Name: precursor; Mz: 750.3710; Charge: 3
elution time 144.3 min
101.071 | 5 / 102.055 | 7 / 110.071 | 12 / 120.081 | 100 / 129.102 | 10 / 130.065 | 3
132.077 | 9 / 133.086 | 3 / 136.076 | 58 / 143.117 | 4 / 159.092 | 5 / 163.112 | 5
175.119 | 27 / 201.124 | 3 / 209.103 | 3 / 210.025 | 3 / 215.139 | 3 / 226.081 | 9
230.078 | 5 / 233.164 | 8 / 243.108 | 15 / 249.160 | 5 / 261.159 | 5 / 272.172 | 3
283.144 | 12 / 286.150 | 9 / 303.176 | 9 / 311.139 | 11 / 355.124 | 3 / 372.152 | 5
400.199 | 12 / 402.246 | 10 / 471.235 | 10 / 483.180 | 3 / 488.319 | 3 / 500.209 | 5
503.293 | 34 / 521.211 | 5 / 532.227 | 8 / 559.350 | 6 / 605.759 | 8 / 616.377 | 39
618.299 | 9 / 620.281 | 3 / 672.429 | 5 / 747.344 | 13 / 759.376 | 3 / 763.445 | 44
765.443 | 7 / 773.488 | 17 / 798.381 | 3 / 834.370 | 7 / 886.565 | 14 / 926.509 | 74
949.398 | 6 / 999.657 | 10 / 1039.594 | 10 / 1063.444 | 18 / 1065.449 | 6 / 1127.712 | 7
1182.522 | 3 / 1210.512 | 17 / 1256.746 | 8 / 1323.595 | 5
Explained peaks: y1 175.12; y2 303.18; y3 402.25; y4 503.29; y5 616.38; y6 763.45; y7 926.51; y8 1039.59; b3 400.20; b4 471.24; b5 618.30; b6 747.34; b7 834.37; b8 949.40; b9 1063.44; b9(2+) 532.23; b10 1210.51; b10(2+) 605.76; b11 1323.60; y2-NH3 286.15; a10 1182.52; internal TV 201.12; internal HA 209.10; internal LT 215.14; internal N(+0.98)N 230.08; internal FI-CO 233.16; internal FI 261.16; internal YF-CO 283.14; internal YF 311.14; Imm-Q 101.07; Imm-E 102.06; Imm-H 110.07; Imm-F 120.08; Imm-Y 136.08
Suggested sequence: YVHAFESN(+0.98)NFIYFLTVQR
Est. probability: 85%
Also possible: YVHAFESNN(+0.98)FIYFLTVQR (10%)
Mods: deamidation on N8; Chemical formula: C107H149N25O29; Monoisotopic mass: 2248.0953 Da; Backbone bonds with an ion: 15 of 17; Measured neutral mass: 2248.091 Da; Order not fixed by the main ion series: Y1-H3

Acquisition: The sample was prepared from Homo sapiens. The peptides come from proteins digested with trypsin. Tandem mass spectra were obtained by HCD.